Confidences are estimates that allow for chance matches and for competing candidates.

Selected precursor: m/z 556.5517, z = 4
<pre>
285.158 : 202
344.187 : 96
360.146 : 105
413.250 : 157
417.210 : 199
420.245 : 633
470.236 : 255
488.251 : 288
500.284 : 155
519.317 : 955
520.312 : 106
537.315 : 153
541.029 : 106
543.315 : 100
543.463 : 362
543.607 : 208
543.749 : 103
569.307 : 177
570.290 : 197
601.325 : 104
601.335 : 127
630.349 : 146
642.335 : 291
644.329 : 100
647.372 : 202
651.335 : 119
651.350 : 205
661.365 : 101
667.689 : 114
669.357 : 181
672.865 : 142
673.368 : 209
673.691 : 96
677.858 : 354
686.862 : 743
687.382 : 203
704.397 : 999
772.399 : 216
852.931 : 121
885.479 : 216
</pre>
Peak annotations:
285.158 b3
344.187 y7-NH3^2+
413.250 b4
420.245 y4
500.284 b5
519.317 y5
569.307 b6-H2O
570.290 b6-NH3
630.349 y6-NH3
642.335 b14-H2O^2+
644.329 b7
647.372 y6
651.350 b14^2+
673.691 b21^3+
677.858 b15-H2O^2+
686.862 b15^2+
704.397 y7
772.399 b8
852.931 b18^2+
885.479 b9
Top hit: GQVKSSGQLKSGGSAFGQVKSSV
Probability: 99%
Precursor error: +5.5 ppm
Share of listed intensity explained: 66%
Bond coverage: 13 of 22
Order not shown by the fragments: G1-V3, S6-G7, K10-S14, K20-S21, S22-V23

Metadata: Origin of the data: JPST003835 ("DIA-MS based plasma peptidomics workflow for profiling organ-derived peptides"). Sample source (organism): Mus musculus. The sample: material: muscle; extract: endogenous peptide extract. Note that the peptides were measured with no protease digestion. These spectra were measured on timsTOF HT.